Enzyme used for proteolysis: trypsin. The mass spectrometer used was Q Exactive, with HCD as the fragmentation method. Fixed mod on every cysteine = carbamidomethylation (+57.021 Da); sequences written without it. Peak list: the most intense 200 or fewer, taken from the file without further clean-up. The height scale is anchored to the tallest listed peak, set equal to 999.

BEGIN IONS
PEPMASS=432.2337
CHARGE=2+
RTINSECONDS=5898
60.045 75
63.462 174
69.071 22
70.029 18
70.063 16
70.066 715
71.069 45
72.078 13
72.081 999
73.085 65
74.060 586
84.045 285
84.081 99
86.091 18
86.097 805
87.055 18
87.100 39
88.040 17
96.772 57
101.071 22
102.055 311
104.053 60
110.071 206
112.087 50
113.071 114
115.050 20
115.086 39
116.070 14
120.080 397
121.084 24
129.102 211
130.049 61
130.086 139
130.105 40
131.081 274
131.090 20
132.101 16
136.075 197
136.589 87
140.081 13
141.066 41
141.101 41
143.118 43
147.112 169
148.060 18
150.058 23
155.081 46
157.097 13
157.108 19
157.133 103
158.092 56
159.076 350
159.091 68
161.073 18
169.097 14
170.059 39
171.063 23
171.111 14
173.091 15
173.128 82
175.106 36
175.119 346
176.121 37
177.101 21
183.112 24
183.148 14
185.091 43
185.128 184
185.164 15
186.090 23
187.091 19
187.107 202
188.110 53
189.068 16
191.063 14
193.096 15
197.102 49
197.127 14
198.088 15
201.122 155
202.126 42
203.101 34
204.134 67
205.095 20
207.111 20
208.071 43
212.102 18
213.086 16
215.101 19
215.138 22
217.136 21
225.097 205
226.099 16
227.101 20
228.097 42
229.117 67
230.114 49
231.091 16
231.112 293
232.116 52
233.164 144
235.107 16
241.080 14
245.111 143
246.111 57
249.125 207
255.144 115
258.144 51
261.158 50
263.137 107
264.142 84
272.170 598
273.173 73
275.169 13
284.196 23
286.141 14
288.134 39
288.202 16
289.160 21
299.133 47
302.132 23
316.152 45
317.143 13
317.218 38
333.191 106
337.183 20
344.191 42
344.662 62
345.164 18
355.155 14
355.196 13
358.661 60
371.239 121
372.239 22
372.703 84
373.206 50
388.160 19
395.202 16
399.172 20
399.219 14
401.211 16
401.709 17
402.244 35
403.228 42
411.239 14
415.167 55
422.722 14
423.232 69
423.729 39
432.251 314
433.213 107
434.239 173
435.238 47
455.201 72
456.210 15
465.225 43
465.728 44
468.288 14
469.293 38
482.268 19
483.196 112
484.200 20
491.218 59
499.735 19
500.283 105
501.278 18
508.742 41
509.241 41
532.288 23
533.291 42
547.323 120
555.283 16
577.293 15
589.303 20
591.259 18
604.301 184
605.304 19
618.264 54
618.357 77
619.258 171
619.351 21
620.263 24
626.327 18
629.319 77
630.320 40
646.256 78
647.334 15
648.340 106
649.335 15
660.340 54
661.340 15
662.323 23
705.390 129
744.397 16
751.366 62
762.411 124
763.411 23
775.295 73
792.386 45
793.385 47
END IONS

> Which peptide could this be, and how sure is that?
1. TGSAITWK (99%)

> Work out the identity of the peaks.
imm(L/I): 86.097
a1: 74.060
b2: 159.076
a2: 131.081
y1-H2O: 129.102
y3: 434.239
y1: 147.112
y1-NH3: 130.086
y6: 705.390
y7: 762.411
y4: 547.323
y2: 333.191
imm(K-NH3): 84.081
y7-H2O(2+): 372.703
y5: 618.357
imm(S): 60.045
prec-H2O(2+): 423.232
imm(W): 159.091
internal-SAIT: 373.206
y3 13C: 435.238
b4-H2O: 299.133
b3-H2O: 228.097
y6-H2O(2+): 344.191
b2-H2O: 141.066
y1-H2O 13C: 130.105
imm(L/I) 13C: 87.100
y7 13C: 763.411
y1-NH3 13C: 131.090
y7-H2O: 744.397
b4: 317.143

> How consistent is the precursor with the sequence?
Theoretical m/z = 432.2347, thus error = -2.3 ppm.

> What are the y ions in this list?
y1, y2, y3, y4, y5, y6 and y7.